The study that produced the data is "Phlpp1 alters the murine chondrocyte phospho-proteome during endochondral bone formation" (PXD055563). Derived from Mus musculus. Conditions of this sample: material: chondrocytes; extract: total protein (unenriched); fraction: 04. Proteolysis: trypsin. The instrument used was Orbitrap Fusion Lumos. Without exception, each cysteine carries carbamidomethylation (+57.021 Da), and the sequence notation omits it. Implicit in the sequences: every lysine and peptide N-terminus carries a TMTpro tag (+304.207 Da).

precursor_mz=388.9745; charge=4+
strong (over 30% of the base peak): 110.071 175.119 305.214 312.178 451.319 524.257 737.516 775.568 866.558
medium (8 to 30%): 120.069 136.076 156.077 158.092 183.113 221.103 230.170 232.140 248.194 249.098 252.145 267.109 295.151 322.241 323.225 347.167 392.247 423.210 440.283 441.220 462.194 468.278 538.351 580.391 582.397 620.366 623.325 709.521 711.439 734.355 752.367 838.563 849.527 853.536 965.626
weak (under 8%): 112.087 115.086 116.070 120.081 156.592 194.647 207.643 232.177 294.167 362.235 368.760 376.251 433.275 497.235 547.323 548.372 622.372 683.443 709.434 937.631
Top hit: KEVM[Oxidation]EHR
Match probability: 99%
PTMs: oxidation on M4
Chemical formula: C54[13C]14H115N15[15N]4O19S
Precursor neutral mass: 1551.869 Da
Fragment matches: 175.119 = y_1, 312.178 = y_2, 156.592 = y_2^2+, 441.220 = y_3, 737.516 = b_1, 866.558 = b_2, 965.626 = b_3, 158.092 = y_1-NH3, 294.167 = y_2-H2O, 295.151 = y_2-NH3, 423.210 = y_3-H2O, 524.257 = y_4-CH4SO, 623.325 = y_5-CH4SO, 752.367 = y_6-CH4SO, 849.527 = b_2-NH3, 709.521 = a_1, 838.563 = a_2, 937.631 = a_3, 249.098 = EH-H2O internal, 267.109 = EH internal, 110.071 = imm. H, 112.087 = imm. R-NH3, 305.214 = intact tag